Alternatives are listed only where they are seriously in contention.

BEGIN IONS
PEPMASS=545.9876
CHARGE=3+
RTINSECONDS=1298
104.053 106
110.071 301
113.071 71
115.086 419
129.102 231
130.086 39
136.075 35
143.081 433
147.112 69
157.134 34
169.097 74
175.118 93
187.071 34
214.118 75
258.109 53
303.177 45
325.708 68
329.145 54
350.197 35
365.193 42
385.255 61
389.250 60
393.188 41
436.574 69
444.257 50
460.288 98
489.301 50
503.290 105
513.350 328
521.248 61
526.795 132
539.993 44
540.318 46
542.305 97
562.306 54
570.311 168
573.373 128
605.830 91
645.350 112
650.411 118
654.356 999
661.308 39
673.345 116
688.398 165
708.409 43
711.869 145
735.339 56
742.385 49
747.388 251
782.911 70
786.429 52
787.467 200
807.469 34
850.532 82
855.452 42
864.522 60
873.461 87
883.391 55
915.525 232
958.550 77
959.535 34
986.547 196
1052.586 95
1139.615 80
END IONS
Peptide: RALNSMLSLHPLRK (near certain)
Modifications: none | Chemical formula: C71H126N24O18S | Theoretical neutral mass: 1634.9403 Da | Intensity explained: 29% | Bond coverage: 7 of 13 | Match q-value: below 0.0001 | Source protein: L-aspartate oxidase (Amuc_1079, B2UR20) | Taxon: Akkermansia muciniphila | Measured neutral mass: 1634.941 Da | Residues whose order the peaks leave open: R1-S5, P11-R13
Marked peaks:
mz,ion
513.350,y4
110.071,imm(H)
129.102,y1-H2O
986.547,b9
650.411,y5
673.345,b6
645.350,a6
104.053,imm(M)
542.305,b5
873.461,b8
850.532,y7
958.550,a9
147.112,y1
325.708,y5++
562.306,b10++
786.429,b7
855.452,b8-H2O
130.086,y1-NH3
Probable co-eluting peptide: AAADPASHQVDIALTR [z=3] - b2 143.081, y1 175.118, b3 214.118, b4 329.145, y3 389.250, y4 460.288, y5 573.373, y6 688.398, y7 787.467, y8 915.525, y9 1052.586, y10 1139.615

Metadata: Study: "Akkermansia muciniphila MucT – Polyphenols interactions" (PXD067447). The sample material stems from Akkermansia muciniphila ATCC BAA-835. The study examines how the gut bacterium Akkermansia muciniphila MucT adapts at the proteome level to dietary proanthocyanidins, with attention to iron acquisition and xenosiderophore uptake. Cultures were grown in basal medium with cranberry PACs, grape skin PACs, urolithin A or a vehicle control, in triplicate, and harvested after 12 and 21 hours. Recorded for this sample: strain: MucT (ATCC BAA-835); material: cells; medium: basal medium; treatment: vehicle control; time: 21 h. Protein cleavage by trypsin. Spectra were acquired by HCD fragmentation; the instrument was Orbitrap Exploris 480.